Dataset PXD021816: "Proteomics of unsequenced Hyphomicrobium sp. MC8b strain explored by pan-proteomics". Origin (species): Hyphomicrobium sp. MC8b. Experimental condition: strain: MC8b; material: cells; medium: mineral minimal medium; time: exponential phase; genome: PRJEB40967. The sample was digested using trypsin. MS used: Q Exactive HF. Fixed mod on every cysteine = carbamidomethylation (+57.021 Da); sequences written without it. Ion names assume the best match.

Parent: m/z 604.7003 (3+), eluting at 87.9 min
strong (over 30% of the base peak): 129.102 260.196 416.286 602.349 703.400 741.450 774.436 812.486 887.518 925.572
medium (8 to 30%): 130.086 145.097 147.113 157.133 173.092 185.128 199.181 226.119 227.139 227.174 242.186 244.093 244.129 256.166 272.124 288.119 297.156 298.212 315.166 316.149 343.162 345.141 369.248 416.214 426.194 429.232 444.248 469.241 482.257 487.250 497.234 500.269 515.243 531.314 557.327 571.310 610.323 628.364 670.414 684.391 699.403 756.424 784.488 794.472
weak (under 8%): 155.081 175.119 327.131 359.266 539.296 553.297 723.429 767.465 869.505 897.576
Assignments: 147.113 is y1 +K, 260.196 is y2 +L, 359.266 is y3 +V, 416.286 is y4 +G, 531.314 is y5 +D, 602.349 is y6 +A, 703.400 is y7 +T, 774.436 is y8 +A, 887.518 is y9 +L, 242.186 is b2 +LK, 444.248 is b4 +SD, 557.327 is b5 +L, 670.414 is b6 +L, 741.450 is b7 +A, 812.486 is b8 +A, 925.572 is b9 +L, 129.102 is y1-H2O, 130.086 is y1-NH3, 756.424 is y8-H2O, 869.505 is y9-H2O, 794.472 is b8-H2O, 784.488 is a8, 897.576 is a9, 145.097 is AT-CO internal, 155.081 is AT-H2O internal, 157.133 is LA-CO internal, 173.092 is AT internal, 185.128 is LA internal, 199.181 is LL-CO internal, 226.119 is ATA-H2O internal, 227.174 is LL internal, 244.093 is ADG internal, 244.129 is ATA internal, 256.166 is LAA internal, 272.124 is DGV internal, 288.119 is TAD internal, 298.212 is LLA internal, 316.149 is SDL internal, 343.162 is ADGV internal, 345.141 is TADG internal, 369.248 is LLAA internal, 429.232 is SDLL internal
Candidates: {"LKSDLLAALLATADGVLK": "99%"}
PTMs: none
Calculated mass: 1811.0768 Da
Precursor error: +1.3 ppm
Share of listed intensity explained: 80%
Backbone bonds with an ion: 15 of 17
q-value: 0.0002
Residues the ladder does not order: L1-K2, S3-D4